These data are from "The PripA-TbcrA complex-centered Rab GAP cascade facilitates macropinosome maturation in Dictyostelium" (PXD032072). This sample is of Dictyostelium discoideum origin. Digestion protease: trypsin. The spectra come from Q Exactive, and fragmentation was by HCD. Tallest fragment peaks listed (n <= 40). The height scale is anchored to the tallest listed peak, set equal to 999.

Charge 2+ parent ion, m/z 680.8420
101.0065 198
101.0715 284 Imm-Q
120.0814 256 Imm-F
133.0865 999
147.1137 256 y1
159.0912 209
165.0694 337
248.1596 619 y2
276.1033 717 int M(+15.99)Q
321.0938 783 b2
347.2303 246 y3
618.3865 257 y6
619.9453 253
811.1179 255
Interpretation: (+42.01)-MM(+15.99)QFFGTIVTK
Confidence in the match: possible
Other candidates: (+42.01)-M(+15.99)MQFFGTIVTK, unlikely
Protein: 32 kDa heat shock protein (hspC, P54658)